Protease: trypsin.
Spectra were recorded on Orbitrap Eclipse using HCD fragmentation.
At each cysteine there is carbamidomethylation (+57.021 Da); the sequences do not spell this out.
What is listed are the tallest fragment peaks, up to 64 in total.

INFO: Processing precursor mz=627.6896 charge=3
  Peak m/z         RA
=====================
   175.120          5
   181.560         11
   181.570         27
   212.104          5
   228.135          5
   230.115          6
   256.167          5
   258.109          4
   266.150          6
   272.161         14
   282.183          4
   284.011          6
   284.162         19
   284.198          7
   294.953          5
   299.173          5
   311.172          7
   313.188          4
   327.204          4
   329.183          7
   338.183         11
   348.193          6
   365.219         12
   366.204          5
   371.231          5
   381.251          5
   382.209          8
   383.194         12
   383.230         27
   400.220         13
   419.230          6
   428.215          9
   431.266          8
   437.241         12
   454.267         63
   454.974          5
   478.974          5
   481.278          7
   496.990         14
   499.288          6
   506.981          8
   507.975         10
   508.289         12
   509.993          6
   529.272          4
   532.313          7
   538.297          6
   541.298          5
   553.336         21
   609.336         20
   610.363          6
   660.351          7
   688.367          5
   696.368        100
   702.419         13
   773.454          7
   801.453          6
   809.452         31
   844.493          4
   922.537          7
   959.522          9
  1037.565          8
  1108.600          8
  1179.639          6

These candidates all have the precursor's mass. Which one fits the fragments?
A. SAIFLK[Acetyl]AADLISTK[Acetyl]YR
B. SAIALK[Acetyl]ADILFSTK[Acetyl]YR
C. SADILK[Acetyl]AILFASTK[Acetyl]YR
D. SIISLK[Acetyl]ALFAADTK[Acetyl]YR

A
Matches among the b and y ions: 17 for A, 6 for B, 5 for C and 4 for D.

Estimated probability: 0.90
Fragment ions:
y1	175.120
internal AAD	258.109
b3	272.161
internal K[Acetyl]AA	313.188
y2	338.183
b4	419.230
internal K[Acetyl]AAD	428.215
internal FLK[Acetyl]	431.266
y3	508.289
b5	532.313
y4	609.336
y5	696.368
b6	702.419
b7	773.454
y6	809.452
b8	844.493
y7	922.537
b9	959.522
y8	1037.565
y9	1108.600
y10	1179.639